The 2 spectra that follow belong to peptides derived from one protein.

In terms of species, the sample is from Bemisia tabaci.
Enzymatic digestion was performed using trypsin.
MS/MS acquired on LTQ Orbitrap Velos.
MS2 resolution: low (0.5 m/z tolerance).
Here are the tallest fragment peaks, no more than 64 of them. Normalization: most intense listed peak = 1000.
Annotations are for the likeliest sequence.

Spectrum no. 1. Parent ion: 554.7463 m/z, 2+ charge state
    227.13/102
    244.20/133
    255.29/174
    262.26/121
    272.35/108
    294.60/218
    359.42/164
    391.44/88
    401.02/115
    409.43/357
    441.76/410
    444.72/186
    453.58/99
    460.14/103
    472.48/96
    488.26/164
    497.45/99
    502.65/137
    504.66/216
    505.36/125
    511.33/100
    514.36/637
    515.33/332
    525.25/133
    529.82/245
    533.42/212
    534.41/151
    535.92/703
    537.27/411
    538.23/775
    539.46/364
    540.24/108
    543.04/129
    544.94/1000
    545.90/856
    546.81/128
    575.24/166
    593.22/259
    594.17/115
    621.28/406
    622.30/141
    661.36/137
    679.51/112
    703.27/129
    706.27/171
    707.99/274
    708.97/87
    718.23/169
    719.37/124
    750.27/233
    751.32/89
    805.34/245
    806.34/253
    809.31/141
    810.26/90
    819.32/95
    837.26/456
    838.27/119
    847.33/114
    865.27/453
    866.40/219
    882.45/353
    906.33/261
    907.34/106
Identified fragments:
621.28	y5
750.27	y6 +E
865.27	y7 +D
511.33	y8^2 +R
244.20	b2 +SR
488.26	b4 +DE
837.26	b7 +C[+45.9877]SL
227.13	b2-17
706.27	b6-18
819.32	b7-18
622.30	y5 M+1
751.32	y6 M+1
838.27	b7 M+1
866.40	y7 M+1
Ranked matches:
#1 SRDEC[+45.9877]SLPR | high

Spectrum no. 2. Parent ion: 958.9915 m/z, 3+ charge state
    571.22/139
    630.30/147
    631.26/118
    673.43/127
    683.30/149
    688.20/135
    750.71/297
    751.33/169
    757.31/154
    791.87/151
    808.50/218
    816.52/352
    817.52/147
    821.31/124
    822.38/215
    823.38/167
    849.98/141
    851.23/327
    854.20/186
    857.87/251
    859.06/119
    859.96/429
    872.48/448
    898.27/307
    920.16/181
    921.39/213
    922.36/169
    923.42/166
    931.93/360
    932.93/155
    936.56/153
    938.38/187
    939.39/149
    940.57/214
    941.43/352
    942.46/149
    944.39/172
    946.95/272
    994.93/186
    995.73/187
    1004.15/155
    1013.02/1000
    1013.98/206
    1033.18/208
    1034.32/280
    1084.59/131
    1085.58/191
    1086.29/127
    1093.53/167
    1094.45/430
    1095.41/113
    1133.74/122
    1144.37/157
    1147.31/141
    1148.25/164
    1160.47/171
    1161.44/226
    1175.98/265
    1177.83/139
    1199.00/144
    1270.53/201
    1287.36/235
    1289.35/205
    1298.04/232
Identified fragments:
683.30	y5
898.27	y7 +SQ
1160.47	y9 +FD
1013.02	y18^2
1094.45	y19^2 +Y
1175.98	y20^2 +Y
1298.04	y22^2 +PF
688.20	b5
851.23	b6 +Y
938.38	b7 +S
1144.37	b9 +GC[+45.9877]
931.93	b16^2
1161.44	b20^2
Ranked matches:
#1 C[+45.9877]MPFYYSGC[+45.9877]DGNGNNFDSQETC[+45.9877]ER | high

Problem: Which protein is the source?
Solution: Papilin (BEMITA_LOCUS2594, A0A9P0A3D7).